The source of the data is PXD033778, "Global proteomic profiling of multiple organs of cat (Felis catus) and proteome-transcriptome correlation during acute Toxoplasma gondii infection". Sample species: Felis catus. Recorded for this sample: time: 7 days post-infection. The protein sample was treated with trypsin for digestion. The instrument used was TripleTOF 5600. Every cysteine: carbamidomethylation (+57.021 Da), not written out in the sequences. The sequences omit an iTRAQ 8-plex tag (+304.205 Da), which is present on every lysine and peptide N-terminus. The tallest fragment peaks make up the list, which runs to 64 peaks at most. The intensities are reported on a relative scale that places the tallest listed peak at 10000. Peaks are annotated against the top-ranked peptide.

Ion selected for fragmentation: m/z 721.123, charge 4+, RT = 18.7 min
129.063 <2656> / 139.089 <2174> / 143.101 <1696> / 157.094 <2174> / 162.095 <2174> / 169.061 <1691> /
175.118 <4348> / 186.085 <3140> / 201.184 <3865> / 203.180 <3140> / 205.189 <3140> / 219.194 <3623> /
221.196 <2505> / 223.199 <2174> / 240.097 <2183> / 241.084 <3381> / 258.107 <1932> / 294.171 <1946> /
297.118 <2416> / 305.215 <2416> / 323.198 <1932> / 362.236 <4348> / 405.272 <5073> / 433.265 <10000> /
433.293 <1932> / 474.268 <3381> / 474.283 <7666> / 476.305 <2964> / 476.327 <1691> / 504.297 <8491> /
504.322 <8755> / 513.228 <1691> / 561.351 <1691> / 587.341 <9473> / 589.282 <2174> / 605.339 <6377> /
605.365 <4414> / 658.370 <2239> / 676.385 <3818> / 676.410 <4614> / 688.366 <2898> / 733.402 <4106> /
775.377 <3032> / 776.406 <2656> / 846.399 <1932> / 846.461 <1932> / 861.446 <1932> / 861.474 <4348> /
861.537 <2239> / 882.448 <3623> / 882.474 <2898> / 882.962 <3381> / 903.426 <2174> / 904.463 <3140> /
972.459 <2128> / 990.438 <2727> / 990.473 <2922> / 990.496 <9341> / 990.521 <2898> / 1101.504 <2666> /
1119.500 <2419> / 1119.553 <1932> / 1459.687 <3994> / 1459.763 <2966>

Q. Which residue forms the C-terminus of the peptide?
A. Arginine, symbol R.

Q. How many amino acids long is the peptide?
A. 23 residues.

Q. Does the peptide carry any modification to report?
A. No, there is none to report.

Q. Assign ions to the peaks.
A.
y1 +R: 175.118
y4 +EVA: 474.268
y6 +VD: 688.366
y10: 990.496
y12^2 +KE: 776.406
y14^2 +PD: 882.448
b1 +G: 362.236
b2 +A: 433.265
b4 +AT: 605.365
b5 +A: 676.385
b6 +G: 733.402
b7 +Q: 861.474
y10-H2O: 972.459
y11-H2O: 1101.504
b4-H2O: 587.341
b5-H2O: 658.370
a2: 405.272
a3: 476.305

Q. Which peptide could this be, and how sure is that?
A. GAATAGQQEPDKESGASVDEVAR
Assignment confidence: secure

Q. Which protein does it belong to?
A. Methionine aminopeptidase 2 (METAP2, A0ABI7ZX71), residues 47 to 69.

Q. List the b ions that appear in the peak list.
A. b1, b2, b4, b5, b6 and b7.

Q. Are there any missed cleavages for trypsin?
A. Count: 1. Location: after K12.

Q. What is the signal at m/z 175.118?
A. The peak at m/z 175.118 is assigned to y1, which represents the last residue (R), charge 1+.